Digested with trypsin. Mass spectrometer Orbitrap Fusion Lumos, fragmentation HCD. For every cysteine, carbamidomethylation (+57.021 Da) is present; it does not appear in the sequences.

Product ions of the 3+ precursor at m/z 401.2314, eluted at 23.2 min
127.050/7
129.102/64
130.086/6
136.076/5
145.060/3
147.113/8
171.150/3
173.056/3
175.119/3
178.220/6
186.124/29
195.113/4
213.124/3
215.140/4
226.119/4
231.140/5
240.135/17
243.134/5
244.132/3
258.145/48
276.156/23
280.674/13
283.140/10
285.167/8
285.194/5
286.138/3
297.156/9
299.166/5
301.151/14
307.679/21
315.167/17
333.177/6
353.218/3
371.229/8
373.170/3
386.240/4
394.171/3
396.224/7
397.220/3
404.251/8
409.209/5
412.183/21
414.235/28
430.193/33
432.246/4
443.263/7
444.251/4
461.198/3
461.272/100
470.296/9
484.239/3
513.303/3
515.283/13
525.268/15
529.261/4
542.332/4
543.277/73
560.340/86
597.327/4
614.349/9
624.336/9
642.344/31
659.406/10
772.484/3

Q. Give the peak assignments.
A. 129.102 is y1-H2O, 130.086 is y1-NH3, 145.060 is a2, 147.113 is y1, 173.056 is b2, 186.124 is GK internal, 215.140 is EL-CO internal, 231.140 is y4++, 243.134 is EL internal, 258.145 is y2-H2O, 276.156 is y2, 280.674 is y5++, 283.140 is b3-H2O, 285.194 is VGK internal, 297.156 is GKE-H2O internal, 301.151 is b3, 315.167 is GKE internal, 353.218 is KEL-H2O internal, 371.229 is KEL internal, 373.170 is DKE internal, 386.240 is y3-H2O, 404.251 is y3, 412.183 is b4-H2O, 414.235 is VGKE internal, 430.193 is b4, 443.263 is y4-H2O, 444.251 is y4-NH3, 461.272 is y4, 470.296 is KELV internal, 515.283 is a5, 525.268 is b5-H2O, 542.332 is y5-H2O, 543.277 is b5, 560.340 is y5, 614.349 is a6, 624.336 is b6-H2O, 642.344 is b6, 659.406 is y6

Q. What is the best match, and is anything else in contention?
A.
1) GDKELVVGKEK: confident

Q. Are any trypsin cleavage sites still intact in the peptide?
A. Missed after K3 and K9; count 2.